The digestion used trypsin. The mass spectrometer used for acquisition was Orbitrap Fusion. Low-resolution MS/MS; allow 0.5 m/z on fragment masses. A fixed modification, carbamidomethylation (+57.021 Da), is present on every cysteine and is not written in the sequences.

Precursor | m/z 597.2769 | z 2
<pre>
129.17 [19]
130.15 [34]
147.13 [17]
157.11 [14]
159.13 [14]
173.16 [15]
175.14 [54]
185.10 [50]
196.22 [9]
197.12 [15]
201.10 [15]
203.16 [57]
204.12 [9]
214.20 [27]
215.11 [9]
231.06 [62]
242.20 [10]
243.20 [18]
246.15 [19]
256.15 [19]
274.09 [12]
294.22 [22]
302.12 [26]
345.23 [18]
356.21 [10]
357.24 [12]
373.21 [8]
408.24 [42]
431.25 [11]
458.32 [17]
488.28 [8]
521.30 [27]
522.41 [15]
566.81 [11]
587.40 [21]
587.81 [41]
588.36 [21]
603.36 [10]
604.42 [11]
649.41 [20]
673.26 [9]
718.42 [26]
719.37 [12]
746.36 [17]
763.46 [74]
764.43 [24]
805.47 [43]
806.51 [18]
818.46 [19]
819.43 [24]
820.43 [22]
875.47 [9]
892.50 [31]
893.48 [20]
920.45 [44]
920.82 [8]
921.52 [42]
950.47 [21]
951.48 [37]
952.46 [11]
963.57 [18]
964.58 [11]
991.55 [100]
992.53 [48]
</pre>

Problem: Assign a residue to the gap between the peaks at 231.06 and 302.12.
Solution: The distance between the peaks is 71.06, which fits the residue mass of alanine (A), 71.04.

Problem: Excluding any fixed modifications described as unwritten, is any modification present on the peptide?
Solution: No modification to report.

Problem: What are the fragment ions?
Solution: 147.13 is y1 | 294.22 is y2 | 408.24 is y3 | 521.30 is y4 | 649.41 is y5 | 763.46 is y6 | 892.50 is y7 | 963.57 is y8 | 231.06 is b2 | 302.12 is b3 | 431.25 is b4 | 673.26 is b6 | 129.17 is y1-H2O | 130.15 is y1-NH3 | 746.36 is y6-NH3 | 875.47 is y7-NH3 | 203.16 is a2 | 274.09 is a3 | 587.81 is parent-H2O++ | 764.43 is y6 isotope | 893.48 is y7 isotope | 964.58 is y8 isotope

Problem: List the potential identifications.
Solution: DDAENQLNFK
Match confidence: almost certain, 99%

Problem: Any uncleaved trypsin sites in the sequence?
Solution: Missed sites: 0.

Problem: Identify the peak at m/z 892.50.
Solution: That peak, m/z 892.50, is y7: the last 7 residues (ENQLNFK), charge 1+.